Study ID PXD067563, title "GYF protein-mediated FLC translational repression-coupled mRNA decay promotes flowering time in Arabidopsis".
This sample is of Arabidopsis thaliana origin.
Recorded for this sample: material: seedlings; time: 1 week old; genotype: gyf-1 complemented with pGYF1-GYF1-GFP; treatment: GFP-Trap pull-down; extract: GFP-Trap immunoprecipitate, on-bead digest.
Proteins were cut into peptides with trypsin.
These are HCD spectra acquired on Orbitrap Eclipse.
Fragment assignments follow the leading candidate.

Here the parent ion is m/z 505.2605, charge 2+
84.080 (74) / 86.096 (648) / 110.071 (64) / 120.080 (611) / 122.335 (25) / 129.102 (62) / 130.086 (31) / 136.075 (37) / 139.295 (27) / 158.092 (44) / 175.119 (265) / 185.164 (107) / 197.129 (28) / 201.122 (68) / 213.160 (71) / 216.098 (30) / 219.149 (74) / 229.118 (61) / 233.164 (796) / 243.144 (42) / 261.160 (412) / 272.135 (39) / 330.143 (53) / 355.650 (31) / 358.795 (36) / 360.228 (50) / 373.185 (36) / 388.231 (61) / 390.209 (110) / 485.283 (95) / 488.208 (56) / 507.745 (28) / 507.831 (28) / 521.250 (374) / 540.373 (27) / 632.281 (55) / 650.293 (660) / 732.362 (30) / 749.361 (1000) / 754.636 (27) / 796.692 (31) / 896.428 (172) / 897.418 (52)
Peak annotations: 175.119: y(1), 390.209: y(3), 521.250: y(4), 650.293: y(5), 749.361: y(6), 896.428: y(7), 261.160: b(2), 360.228: b(3), 158.092: y(1)-NH3, 373.185: y(3)-NH3, 632.281: y(5)-H2O, 233.164: a(2), 201.122: internal VE-CO, 216.098: internal SQ, 229.118: internal VE, 86.096: imm. L/I, 120.080: imm. F
Ranked matches:
- LFVEMSQR 0.99
Theoretical neutral mass: 1008.5063 Da; Error: +0.2 ppm; Explained intensity: 81%; Cleavages seen: 6 of 7; Order not fixed by the main ion series: S6-Q7